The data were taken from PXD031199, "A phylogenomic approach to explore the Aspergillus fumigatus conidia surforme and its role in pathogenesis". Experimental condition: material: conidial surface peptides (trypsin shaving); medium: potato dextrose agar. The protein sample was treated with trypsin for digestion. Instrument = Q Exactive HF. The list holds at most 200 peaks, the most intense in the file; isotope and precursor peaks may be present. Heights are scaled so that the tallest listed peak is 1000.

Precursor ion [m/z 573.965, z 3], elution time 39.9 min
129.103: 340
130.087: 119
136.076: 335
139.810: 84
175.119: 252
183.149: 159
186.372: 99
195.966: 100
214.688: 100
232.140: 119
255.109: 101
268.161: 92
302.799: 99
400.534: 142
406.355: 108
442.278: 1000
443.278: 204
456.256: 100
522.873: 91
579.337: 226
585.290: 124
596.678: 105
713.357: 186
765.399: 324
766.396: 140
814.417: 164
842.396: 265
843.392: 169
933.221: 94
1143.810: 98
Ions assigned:
y1 +R 175.119
y2 +G 232.140
y4 +PL 442.278
y5 +H 579.337
y7 +GE 765.399
b4 456.256
b5 +E 585.290
b6 +Q 713.357
b7 +E 842.396
b2-NH3 255.109
y4 iso1 443.278
y7 iso1 766.396
b7 iso1 843.392
Likeliest peptide: DRIAEQEIGEHPLGR [confident, 99%]
Chemical formula: C72H118N24O25; Calculated mass: 1718.8700 Da; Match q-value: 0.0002; Order not shown by the fragments: D1-A4, G9-E10, P12-L13